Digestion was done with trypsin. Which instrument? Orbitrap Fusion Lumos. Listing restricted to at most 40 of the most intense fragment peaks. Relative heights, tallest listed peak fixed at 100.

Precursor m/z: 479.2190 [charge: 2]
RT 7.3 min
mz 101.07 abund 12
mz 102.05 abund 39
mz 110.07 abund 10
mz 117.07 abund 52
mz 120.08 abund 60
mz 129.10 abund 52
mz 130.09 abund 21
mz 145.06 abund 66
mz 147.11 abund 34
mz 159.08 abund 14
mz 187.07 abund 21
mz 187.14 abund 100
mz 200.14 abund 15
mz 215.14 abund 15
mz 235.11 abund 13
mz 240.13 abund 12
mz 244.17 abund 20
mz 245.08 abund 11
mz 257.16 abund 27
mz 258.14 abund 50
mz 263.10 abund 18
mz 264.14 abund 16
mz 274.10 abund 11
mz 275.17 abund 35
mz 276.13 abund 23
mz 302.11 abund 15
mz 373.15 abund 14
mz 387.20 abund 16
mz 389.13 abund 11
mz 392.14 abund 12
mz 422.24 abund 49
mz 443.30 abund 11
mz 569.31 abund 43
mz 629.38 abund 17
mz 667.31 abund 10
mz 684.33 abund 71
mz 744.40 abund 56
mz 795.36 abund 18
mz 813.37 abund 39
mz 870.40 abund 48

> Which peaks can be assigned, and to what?
147.11 y1, 275.17 y2, 422.24 y3, 569.31 y4, 684.33 y5, 813.37 y6, 870.40 y7, 145.06 b2, 274.10 b3, 389.13 b4, 129.10 y1-H2O, 130.09 y1-NH3, 257.16 y2-H2O, 258.14 y2-NH3, 667.31 y5-NH3, 795.36 y6-H2O, 117.07 a2, 159.08 internal GE-CO, 187.07 internal GE, 235.11 internal DF-CO, 245.08 internal ED, 263.10 internal DF, 276.13 internal FQ, 392.14 internal EDF, 101.07 imm Q, 102.05 imm E, 120.08 imm F

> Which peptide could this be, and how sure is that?
SGEDFFQK, 99%

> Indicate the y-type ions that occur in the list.
y1, y2, y3, y4, y5, y6 and y7.

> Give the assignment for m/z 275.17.
The peak at m/z 275.17 is assigned to y2, which represents the last 2 residues (QK), charge 1+.

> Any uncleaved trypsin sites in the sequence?
It has none.